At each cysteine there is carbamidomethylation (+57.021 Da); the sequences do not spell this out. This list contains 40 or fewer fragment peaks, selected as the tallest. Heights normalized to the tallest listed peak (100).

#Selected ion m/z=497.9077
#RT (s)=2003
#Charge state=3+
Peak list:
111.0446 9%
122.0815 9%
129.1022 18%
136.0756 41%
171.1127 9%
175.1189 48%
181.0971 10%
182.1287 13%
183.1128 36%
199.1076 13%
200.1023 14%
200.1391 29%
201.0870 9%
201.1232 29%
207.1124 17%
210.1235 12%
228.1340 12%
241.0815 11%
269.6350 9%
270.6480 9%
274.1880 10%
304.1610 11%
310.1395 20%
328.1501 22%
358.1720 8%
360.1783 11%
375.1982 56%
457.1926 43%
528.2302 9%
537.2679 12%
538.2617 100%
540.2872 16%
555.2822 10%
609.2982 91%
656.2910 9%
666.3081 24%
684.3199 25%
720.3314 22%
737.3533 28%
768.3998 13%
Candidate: QVPTEQ[+0.9840]AQAYAER - firm
Modifications: deamidation on Q6
Chemical formula: C63H98N18O24
Calculated mass: 1490.7001 Da
Precursor mass error: +0.8 ppm
Source protein: Ras-related protein Rab-40B (RAB40B, Q12829)
Residues: 135-147
Precursor neutral mass: 1490.701 Da
Stretches of unproven order: Q1-V2, P3-E5
Peaks accounted for:
mz,ion
538.2617,y4
609.2982,y5
375.1982,y3
175.1189,y1
457.1926,int(PTEQ[+0.9840])
136.0756,immonium Y
200.1391,a2
737.3533,y6
684.3199,b6
666.3081,b6-H2O
720.3314,y6-NH3
328.1501,int(PTE)
310.1395,int(PTE-H2O)
200.1023,int(AQ)
199.1076,int(PT)
228.1340,b2
210.1235,b2-H2O
537.2679,b5-H2O
360.1783,y6-H2O^2
304.1610,y2
555.2822,b5
181.0971,int(PT-H2O)
171.1127,int(PT-CO)
528.2302,int(PTEQ[+0.9840]A)
269.6350,y4^2
201.0870,int(Q[+0.9840]A)
656.2910,int(PTEQ[+0.9840]AQ)
358.1720,y3-NH3

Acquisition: Sample species: Homo sapiens. Digest: trypsin. Fragmented by HCD.